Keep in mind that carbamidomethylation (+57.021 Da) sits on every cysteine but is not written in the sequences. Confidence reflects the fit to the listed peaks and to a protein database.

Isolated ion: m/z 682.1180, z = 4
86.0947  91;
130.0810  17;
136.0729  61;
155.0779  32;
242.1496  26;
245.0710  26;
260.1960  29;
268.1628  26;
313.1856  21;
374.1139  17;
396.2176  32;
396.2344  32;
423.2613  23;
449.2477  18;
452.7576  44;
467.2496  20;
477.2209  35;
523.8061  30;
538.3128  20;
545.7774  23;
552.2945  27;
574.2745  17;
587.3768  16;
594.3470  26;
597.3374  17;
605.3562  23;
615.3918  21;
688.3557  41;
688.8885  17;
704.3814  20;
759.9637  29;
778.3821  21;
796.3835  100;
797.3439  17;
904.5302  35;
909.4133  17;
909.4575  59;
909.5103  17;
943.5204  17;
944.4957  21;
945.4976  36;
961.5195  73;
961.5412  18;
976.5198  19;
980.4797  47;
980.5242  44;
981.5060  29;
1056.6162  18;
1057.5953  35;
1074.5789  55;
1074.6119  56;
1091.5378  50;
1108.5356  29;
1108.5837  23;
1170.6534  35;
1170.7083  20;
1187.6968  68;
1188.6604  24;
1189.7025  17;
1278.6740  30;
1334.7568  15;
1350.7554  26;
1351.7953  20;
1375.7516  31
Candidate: QVEHPLLSGLLYPGLQALDEEYLK
Probability correct: 0.99
Calculated monoisotopic mass: 2724.4374 Da; From protein: Tyrosine--tRNA ligase, cytoplasmic (YARS1, P54577); Protein positions: 155-178; Protein's organism: Homo sapiens; Observed mass: 2724.443 Da; Stretches of unproven order: Q1-L6, L7-G9, G14-L15, D19-E20, L23-K24
Peak annotations: 260.20 = y2 +LK, 423.26 = y3 +Y, 552.29 = y4 +E, 796.38 = y6 +DE, 909.46 = y7 +L, 980.48 = y8 +A, 1108.54 = y9 +Q, 1278.67 = y11 +GL, 688.36 = y12++ +P, 704.38 = b6, 961.52 = b9 +LSG, 1074.58 = b10 +L, 1187.70 = b11 +L, 594.35 = b11++, 1350.76 = b12 +Y, 1091.54 = y9-NH3, 545.78 = y9-H2O++, 944.50 = b9-NH3, 1170.65 = b11-NH3, 242.15 = int. LQ, 313.19 = int. LQA, 86.09 = imm(L/I), 136.07 = imm(Y)

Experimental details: Organism of origin: Homo sapiens. Tryptic peptides from 4 µg cell lysate, injected onto 2 m monolithic silica C18 capillary column (100 µm i.d.), 8 h gradient at 500 nL/min, TripleTOF 5600. The sample: material: induced pluripotent stem cells; strain: 32R1-P32. The protease here was trypsin. MS used: TripleTOF 5600.